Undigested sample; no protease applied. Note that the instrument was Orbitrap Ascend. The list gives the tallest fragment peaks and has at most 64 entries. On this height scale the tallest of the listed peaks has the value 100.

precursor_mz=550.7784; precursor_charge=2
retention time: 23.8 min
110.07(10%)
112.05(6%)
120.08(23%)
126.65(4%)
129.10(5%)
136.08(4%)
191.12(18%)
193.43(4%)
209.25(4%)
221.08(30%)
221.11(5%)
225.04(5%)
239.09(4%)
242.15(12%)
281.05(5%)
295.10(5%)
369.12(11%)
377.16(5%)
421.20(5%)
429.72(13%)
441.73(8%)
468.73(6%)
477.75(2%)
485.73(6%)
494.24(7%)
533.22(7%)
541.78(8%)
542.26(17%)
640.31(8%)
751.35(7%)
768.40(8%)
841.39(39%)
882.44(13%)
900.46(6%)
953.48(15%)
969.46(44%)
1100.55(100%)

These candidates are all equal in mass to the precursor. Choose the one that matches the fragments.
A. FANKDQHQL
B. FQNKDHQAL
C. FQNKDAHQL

A
For the b and y ions, the match counts are 8 for A, 2 for B and 4 for C.

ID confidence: 99%
Labelled peaks: H immonium = 110.07; F immonium = 120.08; a_2+ = 191.12; y_2-H2O+ = 242.15; b_7++ = 421.20; y_7++ = 441.73; y_8-NH3++ = 468.73; parent-H2O++ = 541.78; parent-NH3++ = 542.26; y_5+ = 640.31; y_6+ = 768.40; b_7+ = 841.39; y_7+ = 882.44; y_8+ = 953.48; b_8+ = 969.46; parent+ = 1100.55